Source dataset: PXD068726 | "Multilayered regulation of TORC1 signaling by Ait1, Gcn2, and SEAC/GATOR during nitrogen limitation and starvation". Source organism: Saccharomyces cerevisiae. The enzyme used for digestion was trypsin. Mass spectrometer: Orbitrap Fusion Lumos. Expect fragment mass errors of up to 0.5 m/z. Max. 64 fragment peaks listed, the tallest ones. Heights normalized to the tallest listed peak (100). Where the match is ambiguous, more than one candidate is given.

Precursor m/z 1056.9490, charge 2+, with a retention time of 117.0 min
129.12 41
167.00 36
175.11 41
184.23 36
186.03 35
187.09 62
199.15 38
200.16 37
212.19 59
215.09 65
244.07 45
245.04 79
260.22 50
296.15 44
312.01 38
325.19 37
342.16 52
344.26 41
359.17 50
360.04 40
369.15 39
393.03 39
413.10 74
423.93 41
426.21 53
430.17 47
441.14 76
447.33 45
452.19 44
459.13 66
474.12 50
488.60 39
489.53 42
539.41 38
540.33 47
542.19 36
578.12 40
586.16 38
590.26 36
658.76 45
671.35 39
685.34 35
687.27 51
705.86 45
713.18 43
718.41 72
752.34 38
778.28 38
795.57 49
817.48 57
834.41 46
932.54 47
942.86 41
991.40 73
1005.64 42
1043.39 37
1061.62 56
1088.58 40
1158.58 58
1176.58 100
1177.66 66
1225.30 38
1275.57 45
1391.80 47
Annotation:
ion	m/z
y2 +LK	260.22
y3 +V	359.17
y6 +DED	718.41
y7 +V	817.48
y8 +D	932.54
y9 +E	1061.62
y10 +D	1176.58
y11 +V	1275.57
b2 +LT	215.09
y1-H2O	129.12
a2	187.09
y10 13C	1177.66
Sequence: LTDPS(ph)EDVDEDVDEDVLK (fair); LT(ph)DPSEDVDEDVDEDVLK (speculative)
Protein match: ATP-dependent RNA helicase MAK5 (MAK5, P38112) | Location: 134-151 | Organism: Saccharomyces cerevisiae